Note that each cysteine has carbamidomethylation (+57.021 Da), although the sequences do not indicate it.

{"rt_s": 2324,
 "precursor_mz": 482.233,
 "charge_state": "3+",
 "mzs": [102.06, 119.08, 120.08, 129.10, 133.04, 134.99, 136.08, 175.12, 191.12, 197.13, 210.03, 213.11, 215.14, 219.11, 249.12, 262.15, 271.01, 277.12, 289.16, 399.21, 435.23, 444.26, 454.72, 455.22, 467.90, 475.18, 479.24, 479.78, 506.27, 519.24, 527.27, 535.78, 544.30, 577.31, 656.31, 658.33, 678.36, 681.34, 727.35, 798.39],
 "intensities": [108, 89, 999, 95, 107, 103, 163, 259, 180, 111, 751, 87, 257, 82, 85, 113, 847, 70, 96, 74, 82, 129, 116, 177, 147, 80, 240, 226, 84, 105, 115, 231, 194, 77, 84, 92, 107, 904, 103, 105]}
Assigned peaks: y1 at 175.12, y2 at 262.15, y3 at 399.21, y4 at 527.27, y5 at 656.31, y6 at 727.35, y7 at 798.39, y11++ at 658.33, b4 at 519.24, y8-H2O++ at 454.72, y8-NH3++ at 455.22, a1 at 102.06, a2 at 215.14, immonium F at 120.08
Peptide call: ELFEQAAEQHSR - confident, 99%
PTMs: none
Matched intensity: 34%
Cleavages seen: 9 of 11
Organism: Homo sapiens
Order not shown by the fragments: L2-E4

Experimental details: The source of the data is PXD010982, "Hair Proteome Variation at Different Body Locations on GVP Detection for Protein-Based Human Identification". Sample: Homo sapiens. Sample details: material: hair. The digest was prepared with trypsin. Recorded with HCD fragmentation (instrument: Q Exactive).